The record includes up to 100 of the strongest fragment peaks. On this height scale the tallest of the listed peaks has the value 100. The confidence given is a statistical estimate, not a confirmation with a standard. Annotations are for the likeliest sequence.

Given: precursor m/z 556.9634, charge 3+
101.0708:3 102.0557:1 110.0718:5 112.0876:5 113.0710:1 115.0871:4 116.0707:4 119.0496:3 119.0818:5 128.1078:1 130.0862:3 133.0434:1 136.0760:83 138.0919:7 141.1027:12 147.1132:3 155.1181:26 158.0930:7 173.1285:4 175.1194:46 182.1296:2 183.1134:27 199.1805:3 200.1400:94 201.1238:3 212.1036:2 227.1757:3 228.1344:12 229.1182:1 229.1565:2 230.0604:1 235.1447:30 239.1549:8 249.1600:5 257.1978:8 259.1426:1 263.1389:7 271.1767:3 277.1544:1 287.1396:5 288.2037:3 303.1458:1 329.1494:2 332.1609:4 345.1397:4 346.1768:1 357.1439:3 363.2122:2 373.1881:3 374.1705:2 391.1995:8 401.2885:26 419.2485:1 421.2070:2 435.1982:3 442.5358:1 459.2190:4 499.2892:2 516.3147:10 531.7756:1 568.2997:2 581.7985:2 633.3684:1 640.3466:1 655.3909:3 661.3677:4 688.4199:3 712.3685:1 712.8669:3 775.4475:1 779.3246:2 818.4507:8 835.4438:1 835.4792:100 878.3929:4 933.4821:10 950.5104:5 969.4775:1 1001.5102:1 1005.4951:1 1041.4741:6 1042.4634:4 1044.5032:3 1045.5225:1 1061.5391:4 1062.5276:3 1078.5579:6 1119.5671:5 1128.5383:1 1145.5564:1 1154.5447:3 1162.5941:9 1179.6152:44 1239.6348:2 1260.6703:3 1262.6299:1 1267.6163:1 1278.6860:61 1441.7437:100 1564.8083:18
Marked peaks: 175.1194 -> y1 +R | 288.2037 -> y2 +L | 401.2885 -> y3 +L | 516.3147 -> y4 +D | 835.4792 -> y6 +YR | 950.5104 -> y7 +D | 1078.5579 -> y8 +Q | 1179.6152 -> y9 +T | 1278.6860 -> y10 +V | 1441.7437 -> y11 +Y | 228.1344 -> b2 +NL | 391.1995 -> b3 +Y | 158.0930 -> y1-NH3 | 271.1767 -> y2-NH3 | 499.2892 -> y4-NH3 | 655.3909 -> y5-NH3 | 818.4507 -> y6-NH3 | 933.4821 -> y7-NH3 | 1061.5391 -> y8-NH3 | 1162.5941 -> y9-NH3 | 581.7985 -> y9-NH3 2+ | 1260.6703 -> y10-H2O | 712.3685 -> y11-H2O 2+ | 712.8669 -> y11-NH3 2+ | 373.1881 -> b3-H2O | 374.1705 -> b3-NH3 | 200.1400 -> a2 | 173.1285 -> int(VT-CO) | 183.1134 -> int(VT-H2O) | 199.1805 -> int(LL-CO) | 201.1238 -> int(VT) | 227.1757 -> int(LL) | 229.1182 -> int(DL) | 235.1447 -> int(YV-CO) | 249.1600 -> int(LY-CO) | 263.1389 -> int(YV) | 277.1544 -> int(LY) | 345.1397 -> int(TQD) | 435.1982 -> int(DYR) | 101.0708 -> Imm-Q | 112.0876 -> Imm-R-NH3 | 136.0760 -> Imm-Y
First choice: NLYVTQDYRDLLR
Assignment confidence: 0.99
Mass error: +3.1 ppm
Cleavages seen: 10 of 12
Order not fixed by the main ion series: N1-L2, Y8-R9

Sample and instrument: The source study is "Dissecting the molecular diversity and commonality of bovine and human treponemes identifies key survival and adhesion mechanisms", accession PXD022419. Experimental condition: material: cell pellet. Proteins were proteolysed with trypsin. The peptides were measured on Q Exactive.